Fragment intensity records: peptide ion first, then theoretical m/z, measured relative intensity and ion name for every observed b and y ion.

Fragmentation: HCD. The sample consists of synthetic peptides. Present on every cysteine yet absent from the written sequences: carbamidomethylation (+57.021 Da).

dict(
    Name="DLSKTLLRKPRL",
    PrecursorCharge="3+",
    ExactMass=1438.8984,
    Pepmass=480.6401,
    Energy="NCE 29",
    mz=np.array([132.102, 229.118, 316.150, 335.230, 385.256, 391.772, 444.245, 448.314, 464.285, 498.837, 513.351, 545.293, 562.885, 606.401, 662.943]),
    int=np.array([13, 82, 12, 3, 6, 6, 3, 22, 7, 178, 12, 3, 169, 999, 12]),
    label=["y1", "b2", "b3", "y5^2", "y3", "y6^2", "b4", "y7^2", "b8^2", "y8^2", "y4", "b5", "y9^2", "y10^2", "y11^2"]
)

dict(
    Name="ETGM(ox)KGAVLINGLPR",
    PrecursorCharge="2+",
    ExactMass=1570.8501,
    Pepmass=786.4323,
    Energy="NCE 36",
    mz=np.array([175.119, 272.172, 288.119, 556.320, 569.359, 669.404, 782.488, 881.557, 952.594, 1009.615, 1137.710]),
    int=np.array([368, 156, 170, 107, 139, 230, 410, 286, 231, 999, 194]),
    label=["y1", "y2", "b3", "y5", "y11^2", "y6", "y7", "y8", "y9", "y10", "y11"]
)

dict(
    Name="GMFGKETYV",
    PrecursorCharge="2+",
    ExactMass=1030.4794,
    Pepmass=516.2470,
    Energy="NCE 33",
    mz=np.array([118.086, 189.069, 281.150, 336.138, 382.197, 393.159, 422.216, 511.240, 521.254, 639.335, 650.297, 696.356, 751.344, 843.425, 914.408]),
    int=np.array([999, 492, 403, 90, 34, 78, 62, 30, 94, 183, 204, 699, 633, 639, 190]),
    label=["y1", "b2", "y2", "b3", "y3", "b4", "y7^2", "y4", "b5", "y5", "b6", "y6", "b7", "y7", "b8"]
)

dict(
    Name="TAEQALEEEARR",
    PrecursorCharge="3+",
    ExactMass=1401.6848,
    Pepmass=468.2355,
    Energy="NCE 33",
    mz=np.array([166.114, 173.092, 175.119, 201.632, 302.135, 330.675, 331.220, 395.196, 402.257, 451.738, 487.257, 551.286, 615.807, 651.326, 660.342, 789.385]),
    int=np.array([129, 648, 568, 52, 85, 130, 58, 146, 81, 279, 601, 515, 999, 405, 97, 58]),
    label=["y2^2", "b2", "y1", "y3^2", "b3", "y5^2", "y2", "y6^2", "y3", "y7^2", "y8^2", "y9^2", "y10^2", "y11^2", "y5", "y6"]
)

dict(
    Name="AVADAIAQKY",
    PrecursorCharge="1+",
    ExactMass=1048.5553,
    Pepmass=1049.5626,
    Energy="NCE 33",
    mz=np.array([171.113, 182.081, 242.150, 310.176, 357.177, 428.214, 438.235, 509.272, 541.298, 612.335, 622.356, 693.393, 740.394, 808.420, 879.457]),
    int=np.array([151, 39, 113, 407, 480, 999, 183, 470, 471, 264, 122, 105, 97, 80, 62]),
    label=["b2", "y1", "b3", "y2", "b4", "b5", "y3", "y4", "b6", "b7", "y5", "y6", "b8", "y7", "y8"]
)

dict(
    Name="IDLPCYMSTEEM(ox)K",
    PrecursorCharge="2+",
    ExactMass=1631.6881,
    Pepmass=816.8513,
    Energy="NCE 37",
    mz=np.array([147.113, 229.118, 294.148, 423.191, 646.254, 653.281, 740.313, 871.354, 1034.417, 1194.448, 1291.500]),
    int=np.array([283, 999, 396, 138, 239, 124, 428, 246, 275, 241, 104]),
    label=["y1", "b2", "y2", "y3", "y10^2", "y5", "y6", "y7", "y8", "y9", "y10"]
)

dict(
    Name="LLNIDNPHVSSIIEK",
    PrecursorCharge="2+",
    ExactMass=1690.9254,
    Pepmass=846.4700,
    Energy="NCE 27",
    mz=np.array([147.113, 227.175, 276.155, 341.218, 389.239, 454.302, 456.761, 502.324, 505.287, 552.296, 562.309, 569.329, 589.356, 595.812, 619.822, 652.354, 676.388, 683.372, 708.896, 733.386, 773.417, 775.456, 780.425, 789.928, 912.515, 917.484, 1009.568, 1016.552, 1103.584, 1123.611, 1190.616, 1238.638, 1303.700, 1351.722, 1416.785, 1465.765, 1545.827]),
    int=np.array([203, 239, 278, 710, 210, 126, 63, 43, 45, 17, 44, 209, 74, 19, 106, 35, 562, 152, 29, 999, 37, 157, 18, 253, 147, 135, 895, 195, 65, 335, 73, 559, 125, 131, 162, 174, 104]),
    label=["y1", "b2", "y2", "b3", "y3", "b4", "y8^2", "y4", "y9^2", "b10^2", "y10^2", "b5", "y5", "b11^2", "y11^2", "b12^2", "y6", "b6", "b13^2", "y13^2", "b14^2", "y7", "b7", "y14^2", "y8", "b8", "y9", "b9", "b10", "y10", "b11", "y11", "b12", "y12", "b13", "y13", "b14"]
)

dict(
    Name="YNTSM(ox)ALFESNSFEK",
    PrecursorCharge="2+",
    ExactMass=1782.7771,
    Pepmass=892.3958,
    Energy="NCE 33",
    mz=np.array([147.113, 276.155, 278.114, 379.161, 423.224, 466.193, 510.256, 624.299, 684.266, 711.331, 840.373, 987.442, 1100.526, 1171.563, 1318.598, 1405.630, 1506.678]),
    int=np.array([162, 187, 780, 190, 250, 32, 329, 228, 47, 614, 530, 999, 517, 471, 89, 84, 63]),
    label=["y1", "y2", "b2", "b3", "y3", "b4", "y4", "y5", "b6", "y6", "y7", "y8", "y9", "y10", "y11", "y12", "y13"]
)

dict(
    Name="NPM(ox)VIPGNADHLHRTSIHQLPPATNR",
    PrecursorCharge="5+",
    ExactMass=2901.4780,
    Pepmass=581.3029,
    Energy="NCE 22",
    mz=np.array([175.119, 212.103, 279.653, 328.180, 359.138, 384.722, 390.210, 458.207, 461.247, 558.299, 571.291, 638.311, 655.352, 665.021, 669.671, 688.700, 712.357, 750.052, 768.436, 778.072]),
    int=np.array([11, 22, 32, 999, 19, 16, 19, 45, 12, 296, 90, 17, 512, 19, 62, 22, 294, 335, 18, 66]),
    label=["y1", "b2", "y5^2", "y6^2", "b3", "y7^2", "y3", "b4", "y4", "y5", "b5", "b12^2", "y6", "y17^3", "b18^3", "y18^3", "b19^3", "b20^3", "y7", "y21^3"]
)